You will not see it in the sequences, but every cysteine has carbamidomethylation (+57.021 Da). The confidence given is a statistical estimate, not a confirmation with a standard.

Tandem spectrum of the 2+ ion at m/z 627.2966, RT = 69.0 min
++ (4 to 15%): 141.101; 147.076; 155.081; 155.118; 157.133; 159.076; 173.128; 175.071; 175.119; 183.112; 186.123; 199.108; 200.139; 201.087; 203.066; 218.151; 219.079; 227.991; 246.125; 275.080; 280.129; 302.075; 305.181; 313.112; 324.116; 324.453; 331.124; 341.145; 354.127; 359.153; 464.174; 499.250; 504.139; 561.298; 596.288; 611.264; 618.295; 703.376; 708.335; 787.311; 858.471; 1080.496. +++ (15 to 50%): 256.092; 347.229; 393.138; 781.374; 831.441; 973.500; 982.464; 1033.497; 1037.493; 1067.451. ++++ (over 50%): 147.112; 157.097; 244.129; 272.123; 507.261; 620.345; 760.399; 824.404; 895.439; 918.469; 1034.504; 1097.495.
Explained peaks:
* 147.11 = y1
* 347.23 = y3
* 507.26 = y4
* 620.35 = y5
* 824.40 = y7
* 895.44 = y8
* 982.46 = y9
* 1097.50 = y10
* 157.10 = b2
* 272.12 = b3
* 359.15 = b4
* 703.38 = y6-CH4SO
* 760.40 = y7-CH4SO
* 831.44 = y8-CH4SO
* 918.47 = y9-CH4SO
* 1033.50 = y10-CH4SO
* 341.15 = b4-H2O
* 244.13 = a3
* 618.30 = prec-H2O^2
* 159.08 = int SA
* 175.07 = int DS-CO
* 203.07 = int DS
* 331.12 = int DSAG
Peptide matches:
1. GVDSAGM[Oxidation]LCSLK (0.99)
Calculated monoisotopic mass: 1252.5792 Da
Intensity explained: 62%
Bond coverage: 8 of 11
Protein: Phenylalanine--tRNA ligase beta subunit (pheT, Q6MMJ1)
Protein positions: 115-126
Organism: Bdellovibrio bacteriovorus
Stretches of unproven order: G1-V2, G6-M7, S10-L11

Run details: Sample details: organism: Bdellovibrio bacteriovorus; material: cells; extract: whole cell extract; method: Q Exactive, HCD, 120 min gradient. The protein sample was treated with trypsin for digestion. The fragmentation method was HCD.